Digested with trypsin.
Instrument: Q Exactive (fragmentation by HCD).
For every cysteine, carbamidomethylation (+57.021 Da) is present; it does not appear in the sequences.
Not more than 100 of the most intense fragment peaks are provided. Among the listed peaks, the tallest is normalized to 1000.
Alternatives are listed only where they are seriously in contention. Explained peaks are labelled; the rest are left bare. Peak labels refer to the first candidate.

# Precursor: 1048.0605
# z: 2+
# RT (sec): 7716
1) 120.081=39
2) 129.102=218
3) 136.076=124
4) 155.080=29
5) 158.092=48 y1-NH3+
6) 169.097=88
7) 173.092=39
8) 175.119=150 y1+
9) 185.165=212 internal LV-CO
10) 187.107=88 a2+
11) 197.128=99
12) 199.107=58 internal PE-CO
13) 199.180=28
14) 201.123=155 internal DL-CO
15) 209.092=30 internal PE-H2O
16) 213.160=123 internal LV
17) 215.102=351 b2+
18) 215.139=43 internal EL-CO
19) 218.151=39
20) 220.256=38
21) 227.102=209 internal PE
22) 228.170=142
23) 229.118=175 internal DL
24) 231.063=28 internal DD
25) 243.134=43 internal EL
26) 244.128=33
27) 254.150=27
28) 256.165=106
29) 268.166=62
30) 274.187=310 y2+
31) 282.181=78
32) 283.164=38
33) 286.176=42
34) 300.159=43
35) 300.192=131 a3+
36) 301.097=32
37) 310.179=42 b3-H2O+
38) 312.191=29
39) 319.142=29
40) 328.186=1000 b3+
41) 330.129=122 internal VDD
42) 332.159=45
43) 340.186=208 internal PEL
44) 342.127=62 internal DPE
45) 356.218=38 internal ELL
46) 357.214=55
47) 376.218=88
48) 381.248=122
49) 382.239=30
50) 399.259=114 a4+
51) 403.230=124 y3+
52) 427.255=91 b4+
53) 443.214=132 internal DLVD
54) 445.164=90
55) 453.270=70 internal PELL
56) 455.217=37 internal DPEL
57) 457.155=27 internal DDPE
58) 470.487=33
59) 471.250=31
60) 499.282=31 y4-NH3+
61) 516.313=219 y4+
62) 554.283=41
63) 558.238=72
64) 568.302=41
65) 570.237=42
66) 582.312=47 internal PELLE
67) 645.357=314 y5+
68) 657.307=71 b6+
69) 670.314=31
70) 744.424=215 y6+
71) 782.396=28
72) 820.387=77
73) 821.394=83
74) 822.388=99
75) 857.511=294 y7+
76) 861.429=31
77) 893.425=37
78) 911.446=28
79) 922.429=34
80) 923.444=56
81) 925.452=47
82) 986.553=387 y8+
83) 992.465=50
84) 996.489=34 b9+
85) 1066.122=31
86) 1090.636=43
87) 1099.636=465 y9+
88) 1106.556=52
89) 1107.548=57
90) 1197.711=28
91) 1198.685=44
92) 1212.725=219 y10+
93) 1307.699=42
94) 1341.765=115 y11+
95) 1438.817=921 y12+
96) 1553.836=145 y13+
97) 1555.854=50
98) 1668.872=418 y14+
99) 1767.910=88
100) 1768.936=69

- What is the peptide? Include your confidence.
  1. VDLVDDPELLELVELEVR (confidence 99%)

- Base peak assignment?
  m/z 328.186 is labelled b3+, which refers to the first 3 residues (VDL), charge 1+.

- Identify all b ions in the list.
  b2, b3, b4, b6 and b9.